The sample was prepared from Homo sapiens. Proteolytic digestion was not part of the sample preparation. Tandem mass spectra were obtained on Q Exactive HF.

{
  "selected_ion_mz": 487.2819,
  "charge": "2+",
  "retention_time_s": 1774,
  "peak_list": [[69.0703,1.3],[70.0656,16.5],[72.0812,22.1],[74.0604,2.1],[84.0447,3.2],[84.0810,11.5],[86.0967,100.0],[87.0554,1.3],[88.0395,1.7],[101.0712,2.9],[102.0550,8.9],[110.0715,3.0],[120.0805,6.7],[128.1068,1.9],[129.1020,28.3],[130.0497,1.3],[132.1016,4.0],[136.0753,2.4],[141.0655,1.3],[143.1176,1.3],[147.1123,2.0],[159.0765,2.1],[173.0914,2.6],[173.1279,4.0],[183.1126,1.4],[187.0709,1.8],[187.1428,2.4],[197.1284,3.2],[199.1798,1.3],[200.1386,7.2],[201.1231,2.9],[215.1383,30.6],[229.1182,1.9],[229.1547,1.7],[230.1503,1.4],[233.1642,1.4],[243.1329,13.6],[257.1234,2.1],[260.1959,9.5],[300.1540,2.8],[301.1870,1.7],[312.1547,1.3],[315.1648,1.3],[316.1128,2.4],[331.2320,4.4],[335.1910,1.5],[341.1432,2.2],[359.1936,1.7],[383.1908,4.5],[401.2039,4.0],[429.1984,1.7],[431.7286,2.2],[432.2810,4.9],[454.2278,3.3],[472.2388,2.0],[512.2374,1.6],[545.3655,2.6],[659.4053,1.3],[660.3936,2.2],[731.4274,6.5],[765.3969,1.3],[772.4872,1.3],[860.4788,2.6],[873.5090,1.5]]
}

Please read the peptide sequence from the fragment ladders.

The 2+ precursor ion, m/z 487.2819, has neutral mass 972.549 Da.

With water plus a proton (19.018) as the starting point, the y ladder from the C-terminus reads:
y1 132.1016: +113.0838 = L/I
y2 260.1959: +128.0943 = K
y3 331.2320: +71.0361 = A
y4 432.2810: +101.0490 = T
y5 545.3655: +113.0845 = L/I
y6 660.3936: +115.0281 = D
y7 731.4274: +71.0338 = A
y8 860.4788: +129.0514 = E
Taking the last y ion from MH+ leaves 113.08 = L/I

Reading from the N-terminal end, the b series starts at a proton (1.007):
b2 243.1329: +242.1256 = a gap (could be E + L/I, or K + N, in either order)
b 429.1984: +186.0655 = a gap (could be W, or A + D, or E + G, in either order)

Peptide: LEADITAKL | calculated mass: 972.549 Da. Caveat: nothing in these steps tells L from I.

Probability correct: 95%
Labelled peaks:
  74.0604 immonium T
  84.0447 immonium E-H2O
  84.0810 immonium K-NH3
  86.0967 immonium L/I
  88.0395 immonium D
  102.0550 immonium E
  132.1016 y1
  159.0765 int. AD-CO
  173.0914 int. TA
  187.0709 int. AD
  200.1386 int. AK
  201.1231 int. DI-CO
  215.1383 a2
  229.1182 int. DI
  243.1329 b2
  260.1959 y2
  300.1540 int. ADI
  301.1870 int. TAK
  316.1128 int. EAD
  331.2320 y3
  401.2039 a4
  429.1984 b4
  432.2810 y4
  545.3655 y5
  660.3936 y6
  731.4274 y7
  860.4788 y8